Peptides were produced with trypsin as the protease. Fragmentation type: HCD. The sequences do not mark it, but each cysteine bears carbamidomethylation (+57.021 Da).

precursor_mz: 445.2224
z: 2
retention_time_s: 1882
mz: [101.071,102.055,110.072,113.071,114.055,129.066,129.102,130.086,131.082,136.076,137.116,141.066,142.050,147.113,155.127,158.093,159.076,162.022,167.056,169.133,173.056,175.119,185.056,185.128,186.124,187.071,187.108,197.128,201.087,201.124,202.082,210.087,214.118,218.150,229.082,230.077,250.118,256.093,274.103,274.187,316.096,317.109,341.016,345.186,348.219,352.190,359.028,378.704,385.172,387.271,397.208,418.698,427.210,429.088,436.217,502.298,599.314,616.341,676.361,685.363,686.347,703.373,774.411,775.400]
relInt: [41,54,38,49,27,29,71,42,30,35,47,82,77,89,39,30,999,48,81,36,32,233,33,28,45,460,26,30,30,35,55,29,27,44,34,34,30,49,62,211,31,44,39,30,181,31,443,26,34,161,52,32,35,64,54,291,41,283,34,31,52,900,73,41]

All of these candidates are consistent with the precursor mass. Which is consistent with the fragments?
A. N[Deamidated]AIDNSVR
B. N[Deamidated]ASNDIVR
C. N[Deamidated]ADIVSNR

The answer is B. Matched fragment ions of the b and y series: 6 for A, 10 for B and 5 for C.

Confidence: confident
Labelled peaks:
y1	175.119
y2	274.187
y3	387.271
y4	502.298
y5	616.341
y6	703.373
y6^2	352.190
y7	774.411
b2	187.071
b3	274.103
y1-NH3	158.093
y5-NH3	599.314
y6-H2O	685.363
y6-NH3	686.347
y7-H2O^2	378.704
b3-H2O	256.093
a2	159.076
p-H2O^2	436.217
internal-SN	202.082
internal-ND	230.077
internal-SND	317.109